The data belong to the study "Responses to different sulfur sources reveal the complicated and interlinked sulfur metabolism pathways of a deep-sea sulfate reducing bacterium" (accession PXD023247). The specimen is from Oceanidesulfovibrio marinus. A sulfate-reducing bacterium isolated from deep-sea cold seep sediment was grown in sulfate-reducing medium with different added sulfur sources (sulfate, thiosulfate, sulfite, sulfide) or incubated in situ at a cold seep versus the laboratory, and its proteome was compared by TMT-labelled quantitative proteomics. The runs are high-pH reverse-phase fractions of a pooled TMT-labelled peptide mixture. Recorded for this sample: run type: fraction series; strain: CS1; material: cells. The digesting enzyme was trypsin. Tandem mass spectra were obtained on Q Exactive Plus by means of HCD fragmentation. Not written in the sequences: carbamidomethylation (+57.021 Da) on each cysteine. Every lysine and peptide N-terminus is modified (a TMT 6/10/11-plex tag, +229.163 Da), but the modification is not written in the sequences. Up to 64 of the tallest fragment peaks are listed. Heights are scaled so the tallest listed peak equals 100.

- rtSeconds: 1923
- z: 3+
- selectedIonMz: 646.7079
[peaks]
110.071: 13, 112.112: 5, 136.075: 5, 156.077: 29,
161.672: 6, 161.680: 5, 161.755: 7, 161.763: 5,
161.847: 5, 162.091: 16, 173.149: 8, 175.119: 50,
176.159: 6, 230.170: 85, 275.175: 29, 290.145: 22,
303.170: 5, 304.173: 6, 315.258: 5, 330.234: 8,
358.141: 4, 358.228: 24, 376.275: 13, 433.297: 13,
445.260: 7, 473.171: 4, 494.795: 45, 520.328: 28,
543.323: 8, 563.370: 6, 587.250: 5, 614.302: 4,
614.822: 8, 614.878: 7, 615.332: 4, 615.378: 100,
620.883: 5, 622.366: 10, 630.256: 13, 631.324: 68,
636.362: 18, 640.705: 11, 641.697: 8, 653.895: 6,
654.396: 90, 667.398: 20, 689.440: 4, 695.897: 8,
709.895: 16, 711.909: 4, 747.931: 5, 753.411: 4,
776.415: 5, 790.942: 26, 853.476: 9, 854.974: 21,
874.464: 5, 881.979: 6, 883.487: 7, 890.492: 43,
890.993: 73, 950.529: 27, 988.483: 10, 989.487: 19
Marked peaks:
y1 +K 376.275
y2 +G 433.297
y3 +S 520.328
y4 +F 667.398
y5 +W 853.476
y6 +P 950.529
y7(2+) +K 654.396
y8(2+) +D 711.909
y10(2+) +SA 790.942
b1 +Q 358.228
b2 +S 445.260
b4 +AD 631.324
b5(2+) +K 494.795
b6(2+) +P 543.323
b7(2+) +W 636.362
b8(2+) +F 709.895
b9(2+) +S 753.411
b4-NH3 614.302
a1 330.234
p-H2O(3+) 640.705
intact tag 230.170
Ranking: {"QSADKPWFSGK": "99%"}
PTMs: only the fixed ones | Formula: C81[13C]12H143N18[15N]3O23 | Theoretical neutral mass: 1937.0979 Da | Mass error: +2.0 ppm | Share of listed intensity explained: 46% | Bond coverage: 10 of 10 | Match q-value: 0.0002 | Stretches of unproven order: none